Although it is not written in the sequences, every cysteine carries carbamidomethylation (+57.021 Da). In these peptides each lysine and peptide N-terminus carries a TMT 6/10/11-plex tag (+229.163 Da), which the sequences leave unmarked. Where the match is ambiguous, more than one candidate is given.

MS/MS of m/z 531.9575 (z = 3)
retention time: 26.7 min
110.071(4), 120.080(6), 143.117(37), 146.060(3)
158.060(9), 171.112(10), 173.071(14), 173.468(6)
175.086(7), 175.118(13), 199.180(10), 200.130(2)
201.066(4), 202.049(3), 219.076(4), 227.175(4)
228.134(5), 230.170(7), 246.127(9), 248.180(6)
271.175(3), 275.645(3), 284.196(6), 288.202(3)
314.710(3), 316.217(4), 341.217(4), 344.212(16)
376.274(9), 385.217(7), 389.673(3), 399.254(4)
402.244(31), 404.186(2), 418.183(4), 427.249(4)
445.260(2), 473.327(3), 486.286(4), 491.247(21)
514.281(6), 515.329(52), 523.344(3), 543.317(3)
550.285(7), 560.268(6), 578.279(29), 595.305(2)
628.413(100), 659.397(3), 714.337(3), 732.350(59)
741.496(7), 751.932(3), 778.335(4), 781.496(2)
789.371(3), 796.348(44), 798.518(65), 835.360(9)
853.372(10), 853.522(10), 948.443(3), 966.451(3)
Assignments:
- 628.413: y5
- 798.518: y7
- 732.350: b4-64
- 515.329: y4
- 796.348: b4
- 143.117: int GI-28
- 402.244: y3
- 578.279: b3
- 491.247: b2
- 344.212: b1
- 175.118: y1
- 171.112: int GI
- 853.372: b5
- 199.180: int IL-28
- 835.360: b5-18
- 230.170: cleaved tag
- 550.285: a3
- 385.217: y3-17
- 741.496: y6
- 284.196: int GIL
- 514.281: b3-64
- 560.268: b3-18
- 228.134: int IN
- 427.249: b2-64
- 316.217: a1
- 341.217: int LIN
- 778.335: b4-18
- 227.175: int IL
- 288.202: y2
- 789.371: b5-64
- 948.443: b6-18
- 314.710: y5(2+)
- 271.175: y2-17
- 966.451: b6
- 781.496: y7-17
Sequence: NM(+15.99)SW(+31.99)GILINLR (prob. 90%)
Elemental formula: C67[13C]4H117N18[15N]O20S
Monoisotopic mass: 1592.8548 Da
Share of listed intensity explained: 81%
Bonds covered: 10 of 10
Source protein: Putative FAD binding protein (CTHT_0046740, G0S9Q6)
Protein positions: 128-138
Organism: Chaetomium thermophilum
Order not fixed by the main ion series: none

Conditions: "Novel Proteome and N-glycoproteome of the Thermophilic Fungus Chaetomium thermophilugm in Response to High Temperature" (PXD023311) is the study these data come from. Origin (species): Thermochaetoides thermophila. Recorded for this sample: strain: CGMCC 3.17990; material: mycelium; medium: CCM medium; time: 3 days growth; temperature: 30, 50 and 55 °C mixed in one TMT set; fraction: 12. The proteins were cleaved with trypsin. Instrument: Q Exactive Plus (fragmentation by HCD).